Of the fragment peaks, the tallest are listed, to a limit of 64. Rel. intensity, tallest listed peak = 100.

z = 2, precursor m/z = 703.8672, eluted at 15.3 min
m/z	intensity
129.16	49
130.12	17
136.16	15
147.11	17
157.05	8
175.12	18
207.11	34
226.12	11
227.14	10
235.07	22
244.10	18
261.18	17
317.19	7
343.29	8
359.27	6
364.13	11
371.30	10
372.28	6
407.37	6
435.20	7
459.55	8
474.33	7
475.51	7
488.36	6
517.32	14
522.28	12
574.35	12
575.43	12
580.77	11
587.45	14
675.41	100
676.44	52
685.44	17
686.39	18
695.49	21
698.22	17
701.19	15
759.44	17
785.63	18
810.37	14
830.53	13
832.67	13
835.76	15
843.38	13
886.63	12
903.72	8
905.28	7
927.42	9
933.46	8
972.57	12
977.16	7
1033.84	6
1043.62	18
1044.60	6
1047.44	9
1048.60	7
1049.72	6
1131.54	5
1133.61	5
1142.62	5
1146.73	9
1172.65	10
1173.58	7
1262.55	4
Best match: SFEAELKQNVNK, 99%
Modified residues: none
Formula: C61H99N17O21
Intensity explained: 33%
Bond coverage: 8 of 11
Protein match: Dystonin (Dst, Q91ZU6)
Species: Mus musculus
Measured neutral mass: 1405.720 Da
Ion assignments:
147.11,y1
261.18,y2
474.33,y4
843.38,y7
972.57,y8
1043.62,y9
522.28,y9²⁺
1172.65,y10
235.07,b2
364.13,b3
435.20,b4
933.46,b8
1047.44,b9
1146.73,b10
129.16,y1-H2O
244.10,y2-NH3
343.29,y3-NH3
207.11,a2
1044.60,y9 isotope
1048.60,b9 isotope
1173.58,y10 isotope

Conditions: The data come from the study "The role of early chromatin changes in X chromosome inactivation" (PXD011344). The biological material was derived from Mus musculus. Sample conditions: strain: TX1072 female embryonic stem cell line or derived clone; material: embryonic stem cell nuclear extract; extract: anti-FLAG immunoprecipitation, on-bead digest. The digest was prepared with trypsin. The instrument was Orbitrap Fusion, and the fragmentation method was HCD. Fragment tolerance: 0.5 m/z.